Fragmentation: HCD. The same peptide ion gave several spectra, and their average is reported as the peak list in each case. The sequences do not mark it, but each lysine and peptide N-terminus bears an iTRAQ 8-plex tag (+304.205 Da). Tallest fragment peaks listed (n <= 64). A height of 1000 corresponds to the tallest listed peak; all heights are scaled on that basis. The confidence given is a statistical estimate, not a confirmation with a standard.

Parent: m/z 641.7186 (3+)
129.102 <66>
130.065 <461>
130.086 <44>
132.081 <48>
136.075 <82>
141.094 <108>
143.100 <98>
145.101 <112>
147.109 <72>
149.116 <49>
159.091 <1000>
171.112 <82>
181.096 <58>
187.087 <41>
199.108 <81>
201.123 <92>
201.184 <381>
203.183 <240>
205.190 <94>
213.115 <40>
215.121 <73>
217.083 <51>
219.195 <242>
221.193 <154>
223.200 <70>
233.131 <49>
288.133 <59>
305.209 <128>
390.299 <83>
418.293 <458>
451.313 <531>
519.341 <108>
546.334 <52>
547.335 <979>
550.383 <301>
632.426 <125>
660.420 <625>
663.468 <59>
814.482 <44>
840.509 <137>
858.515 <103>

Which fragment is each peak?
451.313 -> y1 +K, 550.383 -> y2 +V, 663.468 -> y3 +I, 418.293 -> b1 +I, 547.335 -> b2 +E, 660.420 -> b3 +L, 858.515 -> b5 +PT, 840.509 -> b5-18, 390.299 -> a1, 519.341 -> a2, 632.426 -> a3, 171.112 -> PT-28 internal, 181.096 -> PT-18 internal, 199.108 -> PT internal, 217.083 -> TD internal, 288.133 -> TW internal, 159.091 -> imm W, 305.209 -> whole tag

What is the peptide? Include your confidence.
IELPTWTDIVK
Chance of being right: 99%
Next best: none found

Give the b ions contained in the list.
b1, b2, b3 and b5.

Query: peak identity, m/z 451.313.
m/z 451.313, ion y1, the last residue (K), charge 1+.